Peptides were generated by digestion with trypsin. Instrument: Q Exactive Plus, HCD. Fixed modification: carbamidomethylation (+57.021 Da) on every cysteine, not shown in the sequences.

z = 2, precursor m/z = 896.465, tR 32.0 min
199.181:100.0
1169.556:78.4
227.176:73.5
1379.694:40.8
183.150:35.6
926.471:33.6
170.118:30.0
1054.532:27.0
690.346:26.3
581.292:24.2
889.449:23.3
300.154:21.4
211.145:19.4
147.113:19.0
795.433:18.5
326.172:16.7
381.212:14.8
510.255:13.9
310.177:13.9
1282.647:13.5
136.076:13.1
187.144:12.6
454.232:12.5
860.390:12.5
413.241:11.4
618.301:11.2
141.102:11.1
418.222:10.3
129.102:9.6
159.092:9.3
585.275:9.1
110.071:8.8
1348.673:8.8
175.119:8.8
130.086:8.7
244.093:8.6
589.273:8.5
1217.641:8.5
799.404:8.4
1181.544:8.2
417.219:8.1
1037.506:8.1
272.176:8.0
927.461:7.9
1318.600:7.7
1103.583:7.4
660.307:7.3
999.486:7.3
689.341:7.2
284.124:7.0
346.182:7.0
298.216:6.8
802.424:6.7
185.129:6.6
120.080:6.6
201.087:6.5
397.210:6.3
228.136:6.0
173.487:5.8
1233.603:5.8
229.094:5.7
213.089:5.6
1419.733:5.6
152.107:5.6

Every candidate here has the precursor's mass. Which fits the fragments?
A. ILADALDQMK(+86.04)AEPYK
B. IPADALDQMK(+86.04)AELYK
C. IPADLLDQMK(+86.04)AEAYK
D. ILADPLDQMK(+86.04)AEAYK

Chosen: D (ILADPLDQMK(+86.04)AEAYK). Matches (b and y ions) = 7 for A, 4 for B, 13 for C and 16 for D.

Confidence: high
Peaks accounted for: 129.102 y1-H2O+; 130.086 y1-NH3+; 136.076 immonium Y; 147.113 y1+; 183.150 int. PL-CO; 185.129 int. LA; 199.181 a2+; 201.087 int. AE; 211.145 int. PL; 213.089 int. DP; 227.176 b2+; 244.093 int. DQ; 284.124 int. ADP; 298.216 b3+; 300.154 int. LAD; 310.177 y2+; 326.172 int. DPL; 346.182 int. MK(+86.04); 381.212 y3+; 397.210 int. LADP; 413.241 b4+; 417.219 int. MK(+86.04)A; 454.232 int. PLDQ; 510.255 y4+; 581.292 y5+; 585.275 y9++; 690.346 y11++; 795.433 y6+; 799.404 int. PLDQMK(+86.04); 926.471 y7+; 1037.506 y8-NH3+; 1054.532 y8+; 1169.556 y9+; 1282.647 b11+; 1379.694 y11+